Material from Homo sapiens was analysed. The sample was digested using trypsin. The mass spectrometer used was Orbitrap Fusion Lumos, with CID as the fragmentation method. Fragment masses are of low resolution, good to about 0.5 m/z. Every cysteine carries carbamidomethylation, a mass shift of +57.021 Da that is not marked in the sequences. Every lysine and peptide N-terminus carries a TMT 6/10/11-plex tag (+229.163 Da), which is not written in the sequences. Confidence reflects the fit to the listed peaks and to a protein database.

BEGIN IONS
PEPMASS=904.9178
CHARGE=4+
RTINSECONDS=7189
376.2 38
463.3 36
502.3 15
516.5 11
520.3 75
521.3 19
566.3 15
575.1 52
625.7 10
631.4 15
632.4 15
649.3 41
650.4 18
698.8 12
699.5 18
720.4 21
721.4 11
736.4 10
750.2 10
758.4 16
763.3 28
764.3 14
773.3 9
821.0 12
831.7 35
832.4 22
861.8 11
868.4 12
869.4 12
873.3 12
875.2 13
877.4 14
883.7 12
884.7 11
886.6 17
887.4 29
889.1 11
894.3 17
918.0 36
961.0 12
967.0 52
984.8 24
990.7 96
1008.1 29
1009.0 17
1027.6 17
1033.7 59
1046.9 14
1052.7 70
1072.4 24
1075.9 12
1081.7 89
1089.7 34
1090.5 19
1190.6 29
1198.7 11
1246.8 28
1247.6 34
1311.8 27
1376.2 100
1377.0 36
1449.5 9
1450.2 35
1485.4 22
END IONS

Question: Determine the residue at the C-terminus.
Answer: Lysine, written K.

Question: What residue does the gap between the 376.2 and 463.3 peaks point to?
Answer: A residue mass of 87.0, that of serine (S), matches the observed gap of 87.1.

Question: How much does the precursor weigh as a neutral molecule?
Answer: First m/z − 1.00728, then × 4: 3615.642 Da.

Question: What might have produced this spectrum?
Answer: QHPPADSSVTM(+15.99)EDMNEYSNIEEFAEGSK (confidence 98%)

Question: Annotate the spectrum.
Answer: 520.3 [y_3+] | 575.1 [b_9++] | 649.3 [y_4+] | 376.2 [y_1+] | 463.3 [y_2+] | 1089.7 [b_17++] | 1008.1 [b_16++] | 763.3 [b_12++] | 1246.8 [b_20++] | 720.4 [y_5+] | 521.3 [y_3+ isotope] | 650.4 [y_4+ isotope] | 886.6 [b_14++] | 632.4 [y_4-NH3+] | 502.3 [y_3-H2O+] | 631.4 [y_4-H2O+] | 1046.9 [y_16++] | 877.4 [b_14-H2O++] | 821.0 [b_13++] | 698.8 [b_11++] | 721.4 [y_5+ isotope] | 1449.5 [b_23++]